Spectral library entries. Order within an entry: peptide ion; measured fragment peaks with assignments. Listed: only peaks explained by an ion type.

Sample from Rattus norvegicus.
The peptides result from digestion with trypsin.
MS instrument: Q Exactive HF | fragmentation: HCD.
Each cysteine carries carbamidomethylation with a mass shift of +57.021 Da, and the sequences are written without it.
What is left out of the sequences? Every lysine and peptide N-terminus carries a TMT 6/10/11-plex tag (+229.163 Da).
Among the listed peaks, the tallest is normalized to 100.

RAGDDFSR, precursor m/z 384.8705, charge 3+
112.087 31 immonium R-NH3
120.081 41 immonium F
158.093 31 y1-NH3
175.119 100 y1
193.639 7 b1 2+
230.170 40 cleaved tag
235.107 6 FS internal
245.126 11 y2-NH3
262.152 43 y2
315.182 39 b4 2+
372.696 82 b5 2+
391.210 6 y3-H2O
409.220 49 y3
440.282 11 b2-NH3
489.747 12 b7 2+
497.303 12 b3-NH3
524.247 28 y4
612.327 16 b4-NH3
639.276 8 y5
696.301 6 y6
727.357 12 b5-NH3
767.331 6 y7
Conf.: 99%

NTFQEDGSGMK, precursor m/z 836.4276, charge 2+
230.171 95 cleaved tag
344.213 31 b1
376.276 48 y1
417.268 9 a2
445.262 28 b2
564.336 24 y3
592.332 21 b3
651.371 8 y4
708.391 100 y5
720.386 18 b4
821.430 8 a5
823.419 26 y6
827.427 39 precursor-H2O 2+
849.431 19 b5
964.457 65 b6
1080.521 22 y8
1227.587 14 y9
1296.569 8 b10
1328.630 12 y10
Conf.: 99%

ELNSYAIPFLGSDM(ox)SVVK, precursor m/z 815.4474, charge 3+
120.081 7 immonium F
136.076 24 immonium Y
217.134 24 PF-CO internal
230.171 20 cleaved tag
245.129 34 PF internal
358.213 13 IPF internal
376.276 53 y1
415.236 6 PFLG internal
475.345 64 y2
574.414 16 y3
586.342 4 b3
617.292 8 PFLGSD internal
643.441 6 y4-H2O
655.363 7 b4-H2O
661.447 23 y4
673.376 19 b4
680.885 4 y11-CH4SO 2+
703.887 5 y11-H2O 2+
712.889 16 y11 2+
744.483 7 y5-CH4SO
808.480 10 y5
836.437 24 b5
859.506 5 y6-CH4SO
879.476 6 a6
906.479 6 y6-NH3
907.474 100 b6
923.514 6 y6
946.544 5 y7-CH4SO
992.557 8 a7
1003.560 19 y8-CH4SO
1010.545 7 y7
1020.558 92 b7
1067.565 22 y8
1116.648 6 y9-CH4SO
1180.642 5 y9
1264.678 7 b9
1360.772 12 y11-CH4SO
1424.761 10 y11
1425.769 10 y11 M+1
Conf.: 99%